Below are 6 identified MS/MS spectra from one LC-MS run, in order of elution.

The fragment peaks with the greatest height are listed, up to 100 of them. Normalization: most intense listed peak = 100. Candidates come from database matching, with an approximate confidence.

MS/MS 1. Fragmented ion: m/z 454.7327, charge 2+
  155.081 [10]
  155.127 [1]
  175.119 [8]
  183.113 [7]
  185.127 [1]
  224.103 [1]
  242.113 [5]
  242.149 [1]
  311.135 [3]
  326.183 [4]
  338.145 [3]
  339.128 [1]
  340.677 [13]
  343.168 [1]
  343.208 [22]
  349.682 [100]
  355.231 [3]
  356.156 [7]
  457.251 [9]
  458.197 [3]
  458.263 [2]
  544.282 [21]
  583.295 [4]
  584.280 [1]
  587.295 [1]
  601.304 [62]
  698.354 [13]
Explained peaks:
155.081,int PG
175.119,y(1)
183.113,a(2)
224.103,int PGS-H2O
242.113,int PGS
326.183,y(3)-NH3
340.677,y(7)-H2O²⁺
343.208,y(3)
349.682,y(7)²⁺
356.156,int PGSN
457.251,y(4)
544.282,y(5)
583.295,y(6)-H2O
584.280,y(6)-NH3
601.304,y(6)
698.354,y(7)
Proposed peptide: (-17.03)-QVPGSNPAR - 0.99
Protein: Melanoma-associated antigen 4 (MAGEA4, P43358)

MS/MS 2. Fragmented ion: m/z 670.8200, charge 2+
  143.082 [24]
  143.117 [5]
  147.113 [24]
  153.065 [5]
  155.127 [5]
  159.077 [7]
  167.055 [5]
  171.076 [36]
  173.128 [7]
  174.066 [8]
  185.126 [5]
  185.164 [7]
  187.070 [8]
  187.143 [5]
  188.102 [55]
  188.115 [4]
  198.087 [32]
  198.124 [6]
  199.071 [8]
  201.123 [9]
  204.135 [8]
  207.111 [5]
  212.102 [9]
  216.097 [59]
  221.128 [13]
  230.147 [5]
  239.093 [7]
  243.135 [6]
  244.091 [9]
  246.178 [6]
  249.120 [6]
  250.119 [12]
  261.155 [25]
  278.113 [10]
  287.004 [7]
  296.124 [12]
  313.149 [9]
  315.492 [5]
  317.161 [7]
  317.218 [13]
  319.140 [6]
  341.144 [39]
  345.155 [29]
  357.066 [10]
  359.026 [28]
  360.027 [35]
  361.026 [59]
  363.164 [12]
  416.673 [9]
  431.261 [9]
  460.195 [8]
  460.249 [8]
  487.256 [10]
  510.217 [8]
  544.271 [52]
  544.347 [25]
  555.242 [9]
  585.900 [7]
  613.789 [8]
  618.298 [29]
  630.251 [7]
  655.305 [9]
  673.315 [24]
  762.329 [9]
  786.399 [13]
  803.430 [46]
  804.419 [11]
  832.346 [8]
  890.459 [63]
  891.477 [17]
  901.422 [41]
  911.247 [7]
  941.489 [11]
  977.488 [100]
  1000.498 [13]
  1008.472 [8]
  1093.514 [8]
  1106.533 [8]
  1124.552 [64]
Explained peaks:
147.113,y(1)
188.102,a(2)
198.087,b(2)-H2O
199.071,b(2)-NH3
216.097,b(2)
246.178,y(2)
317.218,y(3)
345.155,b(3)-H2O
363.164,b(3)
431.261,y(4)
544.347,y(5)
786.399,y(8)-NH3
803.430,y(8)
890.459,y(9)
977.488,y(10)
1106.533,y(11)-H2O
1124.552,y(11)
Proposed peptide: NTFSSGSDLNAVK at M+1 - 0.90
Protein: Ethylmalonyl-CoA decarboxylase (ECHDC1, Q9NTX5)

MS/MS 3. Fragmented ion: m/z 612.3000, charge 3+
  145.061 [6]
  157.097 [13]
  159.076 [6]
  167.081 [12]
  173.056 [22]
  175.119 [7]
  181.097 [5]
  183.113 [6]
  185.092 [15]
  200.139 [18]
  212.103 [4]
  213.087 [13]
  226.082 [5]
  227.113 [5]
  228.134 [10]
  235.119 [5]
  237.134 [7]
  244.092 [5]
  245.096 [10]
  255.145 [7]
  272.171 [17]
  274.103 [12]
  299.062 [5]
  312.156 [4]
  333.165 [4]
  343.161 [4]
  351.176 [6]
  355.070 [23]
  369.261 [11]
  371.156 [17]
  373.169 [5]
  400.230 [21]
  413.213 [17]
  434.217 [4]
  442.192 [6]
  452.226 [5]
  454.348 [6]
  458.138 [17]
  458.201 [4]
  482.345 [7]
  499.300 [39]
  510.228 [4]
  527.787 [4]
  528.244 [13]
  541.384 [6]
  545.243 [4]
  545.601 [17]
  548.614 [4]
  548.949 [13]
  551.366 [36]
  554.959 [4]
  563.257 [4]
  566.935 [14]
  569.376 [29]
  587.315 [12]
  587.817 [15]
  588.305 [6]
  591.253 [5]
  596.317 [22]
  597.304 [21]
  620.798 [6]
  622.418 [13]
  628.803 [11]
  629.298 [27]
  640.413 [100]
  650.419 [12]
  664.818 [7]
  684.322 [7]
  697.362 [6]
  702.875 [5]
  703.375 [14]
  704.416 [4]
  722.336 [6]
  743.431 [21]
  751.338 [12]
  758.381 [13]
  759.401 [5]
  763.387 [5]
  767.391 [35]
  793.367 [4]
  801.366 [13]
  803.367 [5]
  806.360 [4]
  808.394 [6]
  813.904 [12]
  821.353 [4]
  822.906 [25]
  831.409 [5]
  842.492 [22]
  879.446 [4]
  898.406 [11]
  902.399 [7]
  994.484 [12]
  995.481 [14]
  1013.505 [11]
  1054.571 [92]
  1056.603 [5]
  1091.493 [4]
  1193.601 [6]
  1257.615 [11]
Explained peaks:
145.061,a(2)
173.056,b(2)
175.119,y(1)
255.145,y(2)-NH3
272.171,y(2)
312.156,int PDV
343.161,int ENV
351.176,int NVH
400.230,y(3)
499.300,y(4)
527.787,y(9)²⁺
587.315,y(10)-H2O²⁺
587.817,y(10)-H2O²⁺ M+1
596.317,y(10)²⁺
702.875,y(12)²⁺
703.375,y(12)²⁺ M+1
743.431,y(6)
758.381,y(13)-H2O²⁺
767.391,y(13)²⁺
822.906,y(14)-NH3²⁺
831.409,y(14)²⁺
842.492,y(7)
1054.571,y(9)
1091.493,b(10)
Proposed peptide: GDQENVHPDVMLVQPR at M+1 - 0.85; anything else - 0.15
Protein: Importin subunit beta-1 (KPNB1, Q14974)

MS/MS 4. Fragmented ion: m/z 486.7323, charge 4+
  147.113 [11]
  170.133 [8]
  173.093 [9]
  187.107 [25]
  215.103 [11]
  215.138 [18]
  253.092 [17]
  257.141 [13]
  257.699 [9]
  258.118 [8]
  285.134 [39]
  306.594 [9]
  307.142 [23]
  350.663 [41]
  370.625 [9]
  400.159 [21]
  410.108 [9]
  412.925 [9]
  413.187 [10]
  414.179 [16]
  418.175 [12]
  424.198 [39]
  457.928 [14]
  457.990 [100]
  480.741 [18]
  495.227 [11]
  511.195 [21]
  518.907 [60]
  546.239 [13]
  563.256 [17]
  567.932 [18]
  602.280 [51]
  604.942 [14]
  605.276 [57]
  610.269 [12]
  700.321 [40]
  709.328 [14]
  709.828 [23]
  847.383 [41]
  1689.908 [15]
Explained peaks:
147.113,y(1)
187.107,int DV-CO
215.103,int DV
215.138,a(2)
253.092,int HD
257.141,int FH-CO
285.134,int FH
307.142,y(2)
350.663,y(5)²⁺
400.159,int FHD
414.179,int Q(+0.98)FH
418.175,y(3)-NH3
424.198,y(6)²⁺
480.741,y(7)²⁺
518.907,y(13)³⁺
546.239,y(4)-NH3
563.256,y(4)
567.932,y(14)³⁺
602.280,y(10)²⁺
700.321,y(5)
709.328,y(12)²⁺
709.828,y(12)²⁺ M+1
847.383,y(6)
Proposed peptide: LQ(+0.98)FHDVAGDIFHQQC(+57.02)K - 0.95
Protein: Glucose-6-phosphate 1-dehydrogenase (G6PD, P11413)

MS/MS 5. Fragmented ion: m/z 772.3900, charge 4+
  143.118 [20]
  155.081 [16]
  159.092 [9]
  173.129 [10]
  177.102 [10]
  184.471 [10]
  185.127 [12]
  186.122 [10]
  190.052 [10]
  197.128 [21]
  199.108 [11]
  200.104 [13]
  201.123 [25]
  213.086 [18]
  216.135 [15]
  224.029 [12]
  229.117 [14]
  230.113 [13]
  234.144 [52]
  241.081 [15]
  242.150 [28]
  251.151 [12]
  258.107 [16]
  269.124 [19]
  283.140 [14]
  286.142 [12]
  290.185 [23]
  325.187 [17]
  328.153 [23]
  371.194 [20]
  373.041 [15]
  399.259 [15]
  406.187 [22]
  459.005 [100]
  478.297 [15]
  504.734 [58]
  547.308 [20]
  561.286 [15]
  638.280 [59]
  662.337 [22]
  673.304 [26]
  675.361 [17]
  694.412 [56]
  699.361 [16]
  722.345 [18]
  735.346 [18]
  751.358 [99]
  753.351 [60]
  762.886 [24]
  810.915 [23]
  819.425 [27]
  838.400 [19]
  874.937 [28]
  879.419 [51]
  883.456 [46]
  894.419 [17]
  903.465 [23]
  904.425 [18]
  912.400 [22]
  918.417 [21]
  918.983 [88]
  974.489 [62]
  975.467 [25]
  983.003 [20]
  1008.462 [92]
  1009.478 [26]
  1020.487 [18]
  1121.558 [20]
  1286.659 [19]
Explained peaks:
200.104,int QA
201.123,int ID-CO
216.135,y(2)-H2O
229.117,int ID
230.113,int QE-CO
234.144,y(2)
242.150,int IQ
251.151,b(2)
258.107,int QE
371.194,int EIQ
504.734,b(8)²⁺
547.308,y(5)
561.286,b(9)²⁺
638.280,b(5)
662.337,y(6)
751.358,b(6)
762.886,y(13)²⁺
810.915,y(14)-NH3²⁺
819.425,y(14)²⁺
874.937,y(15)-NH3²⁺
879.419,b(7)
883.456,y(15)²⁺
903.465,y(8)
918.983,y(16)²⁺
974.489,y(17)-NH3²⁺
983.003,y(17)²⁺
1008.462,b(8)
1121.558,b(9)
Proposed peptide: LHEEEIQELQAQIQEQHVQIDVDVSK at M+1 - 0.90
Protein: Vimentin (VIM, P08670)

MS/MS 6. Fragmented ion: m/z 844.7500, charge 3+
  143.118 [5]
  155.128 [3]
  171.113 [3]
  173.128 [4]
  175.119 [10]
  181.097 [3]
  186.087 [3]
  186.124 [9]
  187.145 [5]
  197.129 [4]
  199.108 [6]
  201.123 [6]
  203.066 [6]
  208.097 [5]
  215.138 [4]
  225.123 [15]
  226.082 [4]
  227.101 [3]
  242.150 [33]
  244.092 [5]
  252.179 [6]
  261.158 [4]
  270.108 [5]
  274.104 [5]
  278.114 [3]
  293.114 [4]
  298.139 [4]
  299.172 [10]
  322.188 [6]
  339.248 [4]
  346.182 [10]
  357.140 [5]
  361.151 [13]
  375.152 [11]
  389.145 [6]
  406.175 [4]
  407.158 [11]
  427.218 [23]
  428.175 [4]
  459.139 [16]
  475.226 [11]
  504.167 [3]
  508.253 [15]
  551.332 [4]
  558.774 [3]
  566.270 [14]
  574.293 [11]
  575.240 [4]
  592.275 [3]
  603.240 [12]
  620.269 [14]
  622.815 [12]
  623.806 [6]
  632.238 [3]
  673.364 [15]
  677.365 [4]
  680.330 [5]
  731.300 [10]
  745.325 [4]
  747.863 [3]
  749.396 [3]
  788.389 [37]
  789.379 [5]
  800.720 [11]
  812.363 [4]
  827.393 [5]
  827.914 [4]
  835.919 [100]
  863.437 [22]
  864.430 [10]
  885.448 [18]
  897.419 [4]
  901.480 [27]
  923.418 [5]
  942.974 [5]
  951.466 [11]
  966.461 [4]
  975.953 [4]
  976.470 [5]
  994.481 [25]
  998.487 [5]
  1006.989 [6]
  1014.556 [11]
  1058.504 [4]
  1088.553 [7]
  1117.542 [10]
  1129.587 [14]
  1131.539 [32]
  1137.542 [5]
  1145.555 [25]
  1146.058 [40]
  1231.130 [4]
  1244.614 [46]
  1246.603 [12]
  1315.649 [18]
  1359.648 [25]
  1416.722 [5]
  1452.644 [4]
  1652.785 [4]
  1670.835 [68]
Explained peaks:
143.118,int IG-CO
171.113,int IG
175.119,y(1)
181.097,int PT-H2O
186.087,int QG
187.145,int TI-CO
197.129,int VP
199.108,int PT
215.138,int TI
225.123,b(2)-NH3
226.082,int EN-H2O
242.150,b(2)
244.092,int EN
278.114,int GGY
293.114,int YE
299.172,b(3)
389.145,int YEN-H2O
406.175,int QGGY
407.158,int YEN
427.218,int PTID
508.253,y(4)
566.270,y(9)²⁺
622.815,y(10)²⁺
677.365,int PTIDIH
680.330,y(11)²⁺
749.396,y(6)
835.919,y(14)²⁺
863.437,y(7)
885.448,y(15)²⁺
976.470,y(8)-H2O
994.481,y(8)
998.487,y(17)-NH3²⁺
1006.989,y(17)²⁺
1131.539,y(9)
1145.555,y(20)²⁺
1146.058,y(20)²⁺ M+1
1244.614,y(10)
1359.648,y(11)
1670.835,y(14)
Proposed peptide: IQGGYENVPTIDIHMNQIGFER at M+1 - 0.85; anything else - 0.15
Protein: Procollagen-lysine,2-oxoglutarate 5-dioxygenase 1 (PLOD1, Q02809)

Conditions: Species of origin: Homo sapiens. Conditions of this sample: strain: U2OS; material: whole cell lysate; method: SILAC (light vs heavy arginine), Q Exactive Top10 DDA. The protease here was trypsin. Fragmentation: HCD.